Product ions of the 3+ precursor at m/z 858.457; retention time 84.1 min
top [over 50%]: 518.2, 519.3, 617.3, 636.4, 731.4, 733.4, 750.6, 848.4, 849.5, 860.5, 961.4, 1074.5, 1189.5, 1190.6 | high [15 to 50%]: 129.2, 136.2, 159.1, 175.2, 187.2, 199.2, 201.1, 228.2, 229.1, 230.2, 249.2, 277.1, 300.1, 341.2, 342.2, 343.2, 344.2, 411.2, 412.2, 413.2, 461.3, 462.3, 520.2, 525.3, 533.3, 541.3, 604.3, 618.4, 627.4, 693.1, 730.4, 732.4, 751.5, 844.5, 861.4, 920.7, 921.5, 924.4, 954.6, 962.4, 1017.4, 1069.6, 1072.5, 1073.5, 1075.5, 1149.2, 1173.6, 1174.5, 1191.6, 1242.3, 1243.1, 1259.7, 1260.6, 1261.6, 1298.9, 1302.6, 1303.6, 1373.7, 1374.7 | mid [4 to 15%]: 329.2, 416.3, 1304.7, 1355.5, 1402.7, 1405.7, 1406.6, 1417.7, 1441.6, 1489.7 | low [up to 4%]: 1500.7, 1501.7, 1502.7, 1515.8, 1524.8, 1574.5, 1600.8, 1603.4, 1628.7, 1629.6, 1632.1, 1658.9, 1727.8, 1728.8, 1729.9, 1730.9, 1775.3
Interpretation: YIADRQLPDKAIDLIDEAASSIR
Est. probability: 99%
Formula: C112H185N31O38 | Calculated mass: 2572.3497 Da | Share of listed intensity explained: 48% | Neutral mass: 2572.349 Da | Order taken from the database: Y1-I2, A3-L7, P8-D9, S20-I22
Peak labels: 136.2 imm Y, 175.2 y1, 249.2 a2, 277.1 b2, 462.3 y4, 533.3 y5, 604.3 y6, 627.4 b11-H2O(2+), 636.4 b11(2+), 693.1 b12(2+), 733.4 y7, 750.6 b13(2+), 848.4 y8, 849.5 y8 M+1, 860.5 b7, 861.4 b7 M+1, 921.5 b16(2+), 961.4 y9, 962.4 y9 M+1, 1072.5 b9, 1074.5 y10, 1075.5 y10 M+1, 1149.2 y21(2+), 1189.5 y11, 1190.6 y11 M+1, 1302.6 y12, 1303.6 y12 M+1, 1373.7 y13, 1374.7 y13 M+1, 1501.7 y14, 1502.7 y14 M+1

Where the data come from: enzyme=trypsin. Instrument: Orbitrap Fusion; fragmentation: HCD. Fragment m/z values are accurate only to about 0.5.